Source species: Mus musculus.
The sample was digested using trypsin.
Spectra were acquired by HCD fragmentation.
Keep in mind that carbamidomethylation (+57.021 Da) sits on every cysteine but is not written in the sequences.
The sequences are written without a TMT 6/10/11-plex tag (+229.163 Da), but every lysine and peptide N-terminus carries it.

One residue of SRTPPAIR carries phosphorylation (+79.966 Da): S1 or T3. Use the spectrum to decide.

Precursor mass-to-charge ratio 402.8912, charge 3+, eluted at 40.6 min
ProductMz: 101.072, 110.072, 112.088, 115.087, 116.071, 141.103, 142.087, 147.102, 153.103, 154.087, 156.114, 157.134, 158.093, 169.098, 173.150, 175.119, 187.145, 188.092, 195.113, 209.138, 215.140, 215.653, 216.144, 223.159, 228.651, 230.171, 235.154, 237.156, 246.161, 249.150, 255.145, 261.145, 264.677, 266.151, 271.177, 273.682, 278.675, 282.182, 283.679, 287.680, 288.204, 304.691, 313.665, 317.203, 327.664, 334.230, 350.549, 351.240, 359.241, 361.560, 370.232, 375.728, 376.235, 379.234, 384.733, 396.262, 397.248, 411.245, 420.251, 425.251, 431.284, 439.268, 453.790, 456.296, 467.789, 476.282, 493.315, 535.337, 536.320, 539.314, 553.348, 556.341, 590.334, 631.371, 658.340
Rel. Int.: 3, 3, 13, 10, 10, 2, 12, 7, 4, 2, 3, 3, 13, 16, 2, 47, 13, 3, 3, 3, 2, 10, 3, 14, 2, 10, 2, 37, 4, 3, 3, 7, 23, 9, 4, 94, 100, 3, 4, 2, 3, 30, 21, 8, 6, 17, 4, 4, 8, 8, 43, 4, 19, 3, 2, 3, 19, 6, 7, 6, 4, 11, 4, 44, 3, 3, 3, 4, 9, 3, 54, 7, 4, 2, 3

Take b_2^2 at 237.156 and b_1 at 317.203: this evidence fits T3 and not S1. The modification resides on T3; written in full, SRT[Phospho]PPAIR.

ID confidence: 0.99
Matched peaks: 175.119 = y_1, 288.204 = y_2, 359.241 = y_3, 456.296 = y_4, 228.651 = y_4^2, 553.348 = y_5, 317.203 = b_1, 237.156 = b_2^2, 327.664 = b_3^2, 158.093 = y_1-NH3, 271.177 = y_2-NH3, 439.268 = y_4-NH3, 536.320 = y_5-NH3, 556.341 = b_3-H3PO4, 278.675 = b_3-H3PO4^2, 375.728 = b_5-H3PO4^2, 411.245 = b_6-H3PO4^2, 467.789 = b_7-H3PO4^2, 370.232 = parent-H3PO4^3, 141.103 = internal PA-CO, 169.098 = internal PA, 195.113 = internal PP, 266.151 = internal PPA, 282.182 = internal PAI, 379.234 = internal PPAI, 112.088 = imm R-NH3, 230.171 = intact tag